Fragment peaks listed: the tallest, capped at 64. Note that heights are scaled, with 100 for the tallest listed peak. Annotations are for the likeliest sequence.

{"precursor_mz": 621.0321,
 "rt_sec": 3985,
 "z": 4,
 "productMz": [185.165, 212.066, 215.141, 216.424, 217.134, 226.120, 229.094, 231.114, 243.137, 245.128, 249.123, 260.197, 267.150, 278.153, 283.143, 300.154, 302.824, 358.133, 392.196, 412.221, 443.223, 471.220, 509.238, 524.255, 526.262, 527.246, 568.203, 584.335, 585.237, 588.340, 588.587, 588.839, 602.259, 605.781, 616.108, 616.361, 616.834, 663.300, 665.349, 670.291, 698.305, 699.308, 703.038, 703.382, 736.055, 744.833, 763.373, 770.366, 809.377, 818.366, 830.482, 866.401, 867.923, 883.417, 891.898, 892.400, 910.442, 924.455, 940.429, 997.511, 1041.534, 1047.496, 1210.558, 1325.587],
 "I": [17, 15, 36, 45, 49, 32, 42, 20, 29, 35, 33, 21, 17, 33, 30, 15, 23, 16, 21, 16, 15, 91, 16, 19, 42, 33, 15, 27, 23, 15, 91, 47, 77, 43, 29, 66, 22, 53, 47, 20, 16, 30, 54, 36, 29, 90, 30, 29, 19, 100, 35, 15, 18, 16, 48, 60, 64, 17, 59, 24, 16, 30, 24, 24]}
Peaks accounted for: 278.153 [y2 +MK], 763.373 [y6], 910.442 [y7 +F], 1047.496 [y8 +H], 524.255 [y8++], 1210.558 [y9 +Y], 605.781 [y9++], 1325.587 [y10 +D], 663.300 [y10++], 744.833 [y11++ +Y], 818.366 [y12++ +F], 891.898 [y13++ +F], 940.429 [y14++ +P], 243.137 [b2 +LE], 471.220 [b4 +NN], 602.259 [b5 +M], 699.308 [b6 +P], 585.237 [b5-NH3], 215.141 [a2], 443.223 [a4], 217.134 [internal PF-CO], 229.094 [internal NN], 245.128 [internal PF], 358.133 [internal ENN], 392.196 [internal PFF], 892.400 [y13++ isotope]
Candidate peptides:
- LENNMPFFYDYHFNENKMK (99%)
Error: +2.6 ppm; Cleavages seen: 12 of 18; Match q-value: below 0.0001; From protein: HECT domain E3 ubiquitin protein ligase 4 (Hectd4, E9Q2E4); Position in protein: 1403-1421; Species: Mus musculus; Order not fixed by the main ion series: L1-E2, N14-K17, M18-K19

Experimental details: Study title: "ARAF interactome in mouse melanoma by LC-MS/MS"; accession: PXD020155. Species: Mus musculus. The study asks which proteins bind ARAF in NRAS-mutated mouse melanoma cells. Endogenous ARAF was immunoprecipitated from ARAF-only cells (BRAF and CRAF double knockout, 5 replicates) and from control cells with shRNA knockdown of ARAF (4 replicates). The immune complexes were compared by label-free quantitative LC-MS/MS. Experimental condition: strain: NRAS-mutated mouse melanoma cells; material: cultured melanoma cells; medium: HAM F-12 with 10% fetal bovine serum; extract: anti-ARAF immunoprecipitation, on-bead tryptic digest. Cleavage enzyme: trypsin. How were the spectra acquired? On Q Exactive HF-X, using HCD.